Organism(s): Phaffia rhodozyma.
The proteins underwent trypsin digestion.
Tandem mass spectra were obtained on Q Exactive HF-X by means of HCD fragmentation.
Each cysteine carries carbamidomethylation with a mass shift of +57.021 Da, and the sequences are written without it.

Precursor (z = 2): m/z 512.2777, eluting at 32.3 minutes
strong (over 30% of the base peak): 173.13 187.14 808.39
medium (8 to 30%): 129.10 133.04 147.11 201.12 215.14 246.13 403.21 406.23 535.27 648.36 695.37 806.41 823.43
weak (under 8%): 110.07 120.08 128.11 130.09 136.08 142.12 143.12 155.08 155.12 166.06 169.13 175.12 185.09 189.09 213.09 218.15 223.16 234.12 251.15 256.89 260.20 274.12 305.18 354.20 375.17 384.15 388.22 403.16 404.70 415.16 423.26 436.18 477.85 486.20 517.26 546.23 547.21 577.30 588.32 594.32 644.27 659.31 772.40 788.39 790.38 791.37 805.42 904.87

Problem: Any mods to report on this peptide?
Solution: No, there is none to report.

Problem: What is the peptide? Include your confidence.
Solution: {"TVQTGNYLK": "near certain"}

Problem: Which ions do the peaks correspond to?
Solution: 147.11 y1 | 260.20 y2 | 423.26 y3 | 594.32 y5 | 695.37 y6 | 823.43 y7 | 201.12 b2 | 129.10 y1-H2O | 130.09 y1-NH3 | 406.23 y3-NH3 | 577.30 y5-NH3 | 805.42 y7-H2O | 806.41 y7-NH3 | 403.21 y7-H2O^2 | 173.13 a2 | 436.18 internal-TGNY | 136.08 imm Y
Apparently also in the isolation window: TICIETSAK, charge 2, m/z 511.76; its peaks: 215.14 b2 | 218.15 y2 | 305.18 y3 | 375.17 b3 | 535.27 y5 | 648.36 y6 | 808.39 y7